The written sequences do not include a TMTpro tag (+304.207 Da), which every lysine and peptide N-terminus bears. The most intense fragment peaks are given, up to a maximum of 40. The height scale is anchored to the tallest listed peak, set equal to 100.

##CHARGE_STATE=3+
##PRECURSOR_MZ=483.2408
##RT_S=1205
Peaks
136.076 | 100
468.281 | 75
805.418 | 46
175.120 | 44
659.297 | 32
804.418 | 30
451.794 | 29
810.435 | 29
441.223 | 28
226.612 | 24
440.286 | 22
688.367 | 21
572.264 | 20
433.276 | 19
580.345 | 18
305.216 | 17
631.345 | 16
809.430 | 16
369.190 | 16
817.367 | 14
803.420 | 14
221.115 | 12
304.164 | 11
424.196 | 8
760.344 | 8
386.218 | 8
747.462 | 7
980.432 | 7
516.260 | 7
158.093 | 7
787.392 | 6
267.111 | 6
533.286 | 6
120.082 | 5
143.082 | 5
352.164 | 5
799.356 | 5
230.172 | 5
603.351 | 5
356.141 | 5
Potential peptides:
1) YYGTSMHER (prob. 0.99)
Modified residues: only the fixed ones; Chemical formula: C57[13C]7H95N15[15N]2O19S; Error: +8.2 ppm; Backbone bonds with an ion: 8 of 8; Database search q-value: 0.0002; From protein: Carnosine N-methyltransferase (Carnmt1, Q80UY1); Location: 66-74; Taxon: Mus musculus; Order not fixed by the main ion series: none
Fragment assignments: 136.076 is Y immonium, 158.093 is y1-NH3, 175.120 is y1, 221.115 is y3++, 267.111 is HE internal, 304.164 is y2, 305.216 is tag ion, 356.141 is SMH internal, 424.196 is y3-NH3, 440.286 is a1, 441.223 is y3, 468.281 is b1, 572.264 is y4, 603.351 is a2, 631.345 is b2, 659.297 is y5, 688.367 is b3, 760.344 is y6, 799.356 is y7-H2O, 817.367 is y7, 980.432 is y8

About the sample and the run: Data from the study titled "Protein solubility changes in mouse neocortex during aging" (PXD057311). Organism: Mus musculus. The study examines how protein solubility changes in mouse neocortex during aging, profiling the insoluble proteome (insolubilome) as a readout of proteostasis. Neocortex tissue fractions from mice of different ages were labelled with 18-plex TMT, pooled and fractionated, so every run contains all conditions. Neocortex tissue fractions run on short gels, in-gel trypsin digestion, TMT 18-plex labelling, pooling, basic pH reverse phase fractionation, nano C18 LC-MS/MS (90 min gradient) in data-dependent HCD mode on an Orbitrap. Conditions of this sample: run type: fraction series; material: neocortex; fraction: basic pH fraction 64. Protease used: trypsin. Instrument = Orbitrap Exploris 480; fragmentation = HCD.